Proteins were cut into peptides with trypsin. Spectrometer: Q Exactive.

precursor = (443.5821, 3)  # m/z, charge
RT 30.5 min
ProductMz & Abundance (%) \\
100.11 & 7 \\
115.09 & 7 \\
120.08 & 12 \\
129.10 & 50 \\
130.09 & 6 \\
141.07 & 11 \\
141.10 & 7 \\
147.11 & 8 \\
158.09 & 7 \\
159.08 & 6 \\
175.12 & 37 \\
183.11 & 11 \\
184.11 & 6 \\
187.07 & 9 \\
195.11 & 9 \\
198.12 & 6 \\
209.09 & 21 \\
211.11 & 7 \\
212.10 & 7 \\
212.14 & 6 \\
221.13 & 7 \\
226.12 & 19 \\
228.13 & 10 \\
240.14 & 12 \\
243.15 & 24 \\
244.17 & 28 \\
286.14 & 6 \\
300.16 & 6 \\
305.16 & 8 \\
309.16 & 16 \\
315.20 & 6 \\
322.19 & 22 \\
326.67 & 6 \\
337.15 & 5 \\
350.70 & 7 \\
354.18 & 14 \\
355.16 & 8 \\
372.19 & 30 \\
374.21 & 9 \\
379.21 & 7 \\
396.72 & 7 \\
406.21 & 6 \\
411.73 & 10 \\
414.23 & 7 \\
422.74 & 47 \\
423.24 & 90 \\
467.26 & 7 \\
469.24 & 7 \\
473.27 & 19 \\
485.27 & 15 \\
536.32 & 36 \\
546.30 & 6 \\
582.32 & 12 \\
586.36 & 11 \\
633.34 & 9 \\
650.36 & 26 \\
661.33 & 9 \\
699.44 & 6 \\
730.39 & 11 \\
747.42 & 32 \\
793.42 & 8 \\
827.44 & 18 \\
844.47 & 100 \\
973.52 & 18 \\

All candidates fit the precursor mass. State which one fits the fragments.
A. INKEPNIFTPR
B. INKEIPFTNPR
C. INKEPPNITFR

The answer is C.

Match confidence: firm, 99%
Peak annotations:
y7	844.47
y3	423.24
y7^2	422.74
y1	175.12
y4	536.32
y6	747.42
internal-NKE	372.19
y5	650.36
internal-NK	243.15
y2	322.19
y7-17	827.44
y8	973.52
internal-PPN	309.16
b4	485.27
internal-NKE-18	354.18
immonium F	120.08
b5	582.32
y6-17	730.39
b2	228.13
y6^2	374.21
y5-17	633.34
internal-PP	195.11
b7	793.42
y2-17	305.16
internal-PN	212.10
internal-NKEP	469.24
y7-17^2	414.23
y1-17	158.09
b4-18	467.26
b2-17	211.11
y3-17	406.21
internal-PN-28	184.11